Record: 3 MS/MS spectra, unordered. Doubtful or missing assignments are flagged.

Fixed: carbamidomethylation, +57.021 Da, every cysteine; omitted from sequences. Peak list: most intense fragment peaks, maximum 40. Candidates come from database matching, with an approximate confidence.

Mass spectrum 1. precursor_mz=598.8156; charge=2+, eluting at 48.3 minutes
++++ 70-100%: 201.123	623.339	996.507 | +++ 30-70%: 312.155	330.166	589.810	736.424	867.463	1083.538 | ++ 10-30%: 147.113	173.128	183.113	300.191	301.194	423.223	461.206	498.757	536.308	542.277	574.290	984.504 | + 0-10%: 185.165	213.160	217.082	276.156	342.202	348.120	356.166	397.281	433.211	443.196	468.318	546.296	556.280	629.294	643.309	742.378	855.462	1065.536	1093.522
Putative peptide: LSEMLSLFEK
Match probability: 99%
Elemental formula: C54H89N11O17S
Precursor mass error: +0.7 ppm
Explained intensity: 87%
Backbone bonds with an ion: 9 of 9
Measured neutral mass: 1195.617 Da
Ion assignments: {"y_1": 147.113, "a_2": 173.128, "b_2-H2O": 183.113, "b_2": 201.123, "int(SE)": 217.082, "y_2": 276.156, "b_3-H2O": 312.155, "b_3": 330.166, "int(SEM)": 348.120, "y_3": 423.223, "a_4": 433.211, "b_4-H2O": 443.196, "b_4": 461.206, "y_8++": 498.757, "y_4": 536.308, "y_9++": 542.277, "a_5": 546.296, "b_5-H2O": 556.280, "b_5": 574.290, "parent-H2O++": 589.810, "y_5": 623.339, "b_6-H2O": 643.309, "y_6": 736.424, "y_7": 867.463, "y_8": 996.507, "y_9-H2O": 1065.536, "y_9": 1083.538}

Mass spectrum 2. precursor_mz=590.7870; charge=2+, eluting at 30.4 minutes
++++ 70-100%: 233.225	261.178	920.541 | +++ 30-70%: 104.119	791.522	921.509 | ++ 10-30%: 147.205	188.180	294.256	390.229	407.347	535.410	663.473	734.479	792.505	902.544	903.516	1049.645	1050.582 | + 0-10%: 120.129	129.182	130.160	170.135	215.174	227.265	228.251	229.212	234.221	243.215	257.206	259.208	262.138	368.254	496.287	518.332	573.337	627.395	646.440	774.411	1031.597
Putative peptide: MEEGAQQIFK
Match probability: 60%
Measured neutral mass: 1179.559 Da
Ion assignments: {"y_7-NH3": 774.411}

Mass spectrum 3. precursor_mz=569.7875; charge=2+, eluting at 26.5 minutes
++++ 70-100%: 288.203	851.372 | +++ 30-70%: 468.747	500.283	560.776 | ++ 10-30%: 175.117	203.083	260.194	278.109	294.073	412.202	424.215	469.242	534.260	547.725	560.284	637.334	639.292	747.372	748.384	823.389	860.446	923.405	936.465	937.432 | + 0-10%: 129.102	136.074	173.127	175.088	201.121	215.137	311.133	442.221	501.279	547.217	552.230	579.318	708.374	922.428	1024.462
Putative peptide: AMLDAHPDIR
Match probability: 99%
Elemental formula: C48H79N15O15S
Precursor mass error: +0.3 ppm
Explained intensity: 60%
Backbone bonds with an ion: 8 of 9
Measured neutral mass: 1137.560 Da
Ion assignments: {"a_2": 175.088, "y_1": 175.117, "b_2": 203.083, "y_2": 288.203, "y_7++": 412.202, "y_8++": 468.747, "y_4": 500.283, "y_9++": 534.260, "parent-H2O++": 560.776, "y_5": 637.334, "b_6": 639.292, "y_6": 708.374, "y_7": 823.389, "b_8": 851.372}

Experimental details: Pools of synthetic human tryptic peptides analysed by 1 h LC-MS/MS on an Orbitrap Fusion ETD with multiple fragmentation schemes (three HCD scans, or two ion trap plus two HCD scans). Conditions of this sample: run type: standard. Fragmented using HCD. Material: synthetic peptides.